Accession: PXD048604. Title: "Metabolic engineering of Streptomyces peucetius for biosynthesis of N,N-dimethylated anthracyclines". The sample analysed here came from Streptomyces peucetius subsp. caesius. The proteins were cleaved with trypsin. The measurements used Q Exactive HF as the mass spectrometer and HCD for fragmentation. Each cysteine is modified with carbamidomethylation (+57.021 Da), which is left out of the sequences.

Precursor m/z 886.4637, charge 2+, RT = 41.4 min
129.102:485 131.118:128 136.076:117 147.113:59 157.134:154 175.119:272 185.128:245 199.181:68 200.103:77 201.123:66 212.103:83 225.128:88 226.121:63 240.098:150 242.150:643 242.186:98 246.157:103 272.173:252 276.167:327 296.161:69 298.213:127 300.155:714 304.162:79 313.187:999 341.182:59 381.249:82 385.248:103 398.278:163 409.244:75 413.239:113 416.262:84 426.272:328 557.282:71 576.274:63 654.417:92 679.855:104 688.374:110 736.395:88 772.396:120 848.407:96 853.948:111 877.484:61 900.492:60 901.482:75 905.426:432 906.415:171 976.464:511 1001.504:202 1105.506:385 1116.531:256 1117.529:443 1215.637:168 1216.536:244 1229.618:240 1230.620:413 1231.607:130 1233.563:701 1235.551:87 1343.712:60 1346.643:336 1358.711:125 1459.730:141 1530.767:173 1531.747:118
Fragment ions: 157.134 is int AL-CO, 175.119 is y1+, 185.128 is int AL, 200.103 is int QA, 242.150 is b2+, 246.157 is y2+, 296.161 is b3-NH3+, 298.213 is int ALI, 313.187 is b3+, 398.278 is a4+, 409.244 is b4-NH3+, 416.262 is y4+, 426.272 is b4+, 688.374 is y7+, 848.407 is y8+, 905.426 is y9+, 976.464 is y10+, 1105.506 is y11+, 1216.536 is y12-NH3+, 1233.563 is y12+, 1346.643 is y13+, 1459.730 is y14+, 1530.767 is y15+
Possible sequences:
* LQALIQEAGCSNAGLAR (confidence 0.99)
Monoisotopic mass: 1770.9047 Da | Share of listed intensity explained: 50% | Bonds covered: 12 of 16 | Source protein: Transcriptional regulator (OGH68_15775, A0ABY6I717) | Position in protein: 15-31 | Taxon: Streptomyces peucetius | Observed mass: 1770.913 Da | Order not shown by the fragments: L1-Q2, S11-A13, G14-L15